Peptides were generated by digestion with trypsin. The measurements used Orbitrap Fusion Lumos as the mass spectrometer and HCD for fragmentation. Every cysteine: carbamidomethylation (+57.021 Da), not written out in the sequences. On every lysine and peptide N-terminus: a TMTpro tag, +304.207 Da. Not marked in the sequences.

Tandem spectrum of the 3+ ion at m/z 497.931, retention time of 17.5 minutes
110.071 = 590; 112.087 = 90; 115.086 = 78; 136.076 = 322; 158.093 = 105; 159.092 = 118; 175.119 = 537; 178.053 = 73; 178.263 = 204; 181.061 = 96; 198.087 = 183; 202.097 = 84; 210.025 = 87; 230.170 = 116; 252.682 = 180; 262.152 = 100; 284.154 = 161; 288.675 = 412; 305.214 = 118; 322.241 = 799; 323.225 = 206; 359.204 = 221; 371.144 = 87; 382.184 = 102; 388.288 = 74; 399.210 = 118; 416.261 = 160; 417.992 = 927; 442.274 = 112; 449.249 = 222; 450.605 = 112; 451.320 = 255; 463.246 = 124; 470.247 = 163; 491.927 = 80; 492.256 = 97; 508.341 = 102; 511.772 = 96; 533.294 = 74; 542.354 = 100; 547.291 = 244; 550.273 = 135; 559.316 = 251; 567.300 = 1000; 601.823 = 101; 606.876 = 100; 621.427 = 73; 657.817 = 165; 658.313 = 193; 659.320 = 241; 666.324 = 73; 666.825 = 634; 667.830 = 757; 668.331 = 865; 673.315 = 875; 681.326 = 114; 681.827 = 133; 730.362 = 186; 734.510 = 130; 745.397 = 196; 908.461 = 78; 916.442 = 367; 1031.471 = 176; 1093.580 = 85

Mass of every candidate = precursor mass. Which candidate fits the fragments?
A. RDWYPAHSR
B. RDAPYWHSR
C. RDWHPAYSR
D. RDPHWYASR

A, which is RDWYPAHSR.

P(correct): 99%
Interpreted peaks: 175.119 is y1, 262.152 is y2, 399.210 is y3, 470.247 is y4, 567.300 is y5, 284.154 is y5(2+), 730.362 is y6, 916.442 is y7, 1031.471 is y8, 288.675 is b2(2+), 463.246 is b4(2+), 511.772 is b5(2+), 1093.580 is b6, 547.291 is b6(2+), 158.093 is y1-NH3, 382.184 is y3-NH3, 550.273 is y5-NH3, 559.316 is b2-NH3, 745.397 is b3-NH3, 908.461 is b4-NH3, 491.927 is parent-H2O(3+), 492.256 is parent-NH3(3+), 110.071 is imm(H), 112.087 is imm(R-NH3), 136.076 is imm(Y), 159.092 is imm(W), 305.214 is tag ion